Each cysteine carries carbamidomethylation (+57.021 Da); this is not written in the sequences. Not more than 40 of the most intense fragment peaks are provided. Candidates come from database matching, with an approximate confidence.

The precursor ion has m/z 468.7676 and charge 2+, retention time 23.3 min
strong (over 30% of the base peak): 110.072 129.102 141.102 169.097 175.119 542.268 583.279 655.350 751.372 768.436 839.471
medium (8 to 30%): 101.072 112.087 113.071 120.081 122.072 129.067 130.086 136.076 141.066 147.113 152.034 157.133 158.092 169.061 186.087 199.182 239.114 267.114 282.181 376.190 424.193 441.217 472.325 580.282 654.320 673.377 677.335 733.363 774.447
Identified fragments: 110.07 = H immonium, 112.09 = R-NH3 immonium, 141.10 = a2, 158.09 = y1-NH3, 169.10 = b2, 175.12 = y1, 239.11 = int. TH, 282.18 = b3, 424.19 = y3-NH3, 441.22 = y3, 542.27 = y4, 655.35 = y5, 768.44 = y6, 839.47 = y7
Ranked matches:
- PAILTHER	0.99
Chemical formula: C41H69N13O12
Mass error: +1.9 ppm
Intensity explained: 55%
Cleavages seen: 6 of 7
Source protein: Long-chain fatty acid transport protein 5 (SLC27A5, Q9Y2P5)
Residues: 304-311
Species: Homo sapiens

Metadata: Species: Homo sapiens. Experimental condition: material: liver tissue; method: LC-MS/MS, Q Exactive HF. The digesting enzyme was trypsin. Ions fragmented via HCD.